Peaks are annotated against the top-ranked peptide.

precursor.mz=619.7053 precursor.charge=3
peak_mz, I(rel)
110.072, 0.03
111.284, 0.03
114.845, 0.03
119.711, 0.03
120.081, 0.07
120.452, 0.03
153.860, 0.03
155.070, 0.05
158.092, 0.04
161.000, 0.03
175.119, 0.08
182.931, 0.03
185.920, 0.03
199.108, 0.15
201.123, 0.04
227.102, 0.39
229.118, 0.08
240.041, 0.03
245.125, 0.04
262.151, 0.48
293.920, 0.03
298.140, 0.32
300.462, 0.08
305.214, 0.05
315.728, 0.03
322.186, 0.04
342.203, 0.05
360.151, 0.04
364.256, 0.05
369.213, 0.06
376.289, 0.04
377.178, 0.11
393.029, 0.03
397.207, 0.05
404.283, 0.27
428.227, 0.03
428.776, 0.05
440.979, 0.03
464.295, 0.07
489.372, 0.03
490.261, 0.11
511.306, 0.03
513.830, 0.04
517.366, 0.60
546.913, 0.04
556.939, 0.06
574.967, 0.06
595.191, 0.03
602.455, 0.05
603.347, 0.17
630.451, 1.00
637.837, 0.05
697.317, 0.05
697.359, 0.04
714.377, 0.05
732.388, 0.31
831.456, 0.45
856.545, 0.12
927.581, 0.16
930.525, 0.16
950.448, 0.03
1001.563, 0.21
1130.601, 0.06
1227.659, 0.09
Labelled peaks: 158.092 [y1-NH3]; 175.119 [y1]; 199.108 [int(PE-CO)]; 201.123 [int(VE-CO)]; 227.102 [int(PE)]; 229.118 [int(VE)]; 245.125 [y2-NH3]; 262.151 [y2]; 298.140 [int(PEA)]; 305.214 [tag ion]; 342.203 [int(VEI)]; 360.151 [y3-NH3]; 376.289 [a1]; 377.178 [y3]; 397.207 [int(PEAV)]; 404.283 [b1]; 489.372 [a2]; 490.261 [y4]; 517.366 [b2]; 602.455 [a3]; 603.347 [y5]; 630.451 [b3]; 714.377 [y6-H2O]; 732.388 [y6]; 831.456 [y7]; 856.545 [b5]; 927.581 [b6]; 930.525 [y8]; 1001.563 [y9]; 1130.601 [y10]; 1227.659 [y11]
Proposed peptides: {"[TMTpro]-VIIPEAVVEILDSR": 0.99}
Chemical formula: C78[13C]7H146N18[15N]2O25
Calculated mass: 1856.0944 Da
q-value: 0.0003
Organism: Python bivittatus
Order not shown by the fragments: none

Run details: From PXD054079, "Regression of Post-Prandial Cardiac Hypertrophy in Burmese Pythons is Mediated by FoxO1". Material from Python bivittatus was analysed. Sample conditions: material: heart ventricle tissue; mixed: pooled feeding timepoints (TMT multiplex). Protease used: trypsin. Data were collected on Q Exactive HF-X. Processing: isotope clusters collapsed and converted to charge 1; other peaks left as measured.